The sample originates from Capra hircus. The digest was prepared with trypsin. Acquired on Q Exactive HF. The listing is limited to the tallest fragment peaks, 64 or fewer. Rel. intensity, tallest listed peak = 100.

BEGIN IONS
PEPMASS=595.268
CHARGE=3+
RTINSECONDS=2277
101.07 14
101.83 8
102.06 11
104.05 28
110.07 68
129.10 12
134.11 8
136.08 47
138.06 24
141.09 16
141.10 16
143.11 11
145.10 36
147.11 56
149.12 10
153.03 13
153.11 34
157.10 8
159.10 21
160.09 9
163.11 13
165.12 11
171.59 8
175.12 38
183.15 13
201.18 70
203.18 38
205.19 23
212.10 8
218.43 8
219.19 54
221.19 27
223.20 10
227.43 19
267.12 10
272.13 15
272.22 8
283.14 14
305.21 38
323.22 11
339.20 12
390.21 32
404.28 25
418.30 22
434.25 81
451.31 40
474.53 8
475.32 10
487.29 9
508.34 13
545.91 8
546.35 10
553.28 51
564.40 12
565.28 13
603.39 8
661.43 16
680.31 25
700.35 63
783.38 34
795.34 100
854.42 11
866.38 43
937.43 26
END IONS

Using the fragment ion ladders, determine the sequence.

The precursor is at m/z 595.268, its charge is 3+, and its neutral mass is 1782.782 Da.

y ladder, read from the C-terminal end, beginning with water plus a proton (19.018):
y1 175.12: +156.10 = R
y3 390.21: +215.09 = possibly N + T, or Q + S
y4 553.28: +163.07 = Y
y5 700.35: +147.07 = F
Last y ion to MH+: 1083.44 = a gap, left open

b ladder, read from the N-terminal end, beginning with a proton (1.007):
b1 434.25: +433.24 = E with the terminal +304.21
b2 565.28: +131.03 = M
b3 680.31: +115.03 = maybe D
b4 795.34: +115.03 = D
b5 866.38: +71.04 = A
b6 937.43: +71.05 = A

From b 937.43, y 700.35 and the neutral mass: 147.02 = M(+15.99)

The steps fix [iTRAQ8plex]-EM[gap 115.03]DAAM[Oxidation]FY[gap 215.09]R, where a mass stands for residues that they leave open.

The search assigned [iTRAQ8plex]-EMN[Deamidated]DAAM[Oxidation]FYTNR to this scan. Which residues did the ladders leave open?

115.03: N[Deamidated], 115.027 by calculation
215.09: TN, 215.091 by calculation
Calculated mass 1782.786 Da; observed 1782.782 Da.

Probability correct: 0.99
Fragment annotation: 102.06 -> Imm-E, 104.05 -> Imm-M, 136.08 -> Imm-Y, 175.12 -> y1+, 272.13 -> y2-NH3+, 305.21 -> whole tag, 390.21 -> y3+, 434.25 -> b1+, 553.28 -> y4+, 565.28 -> b2+, 680.31 -> b3+, 700.35 -> y5+, 783.38 -> y6-CH4SO+, 795.34 -> b4+, 866.38 -> b5+, 937.43 -> b6+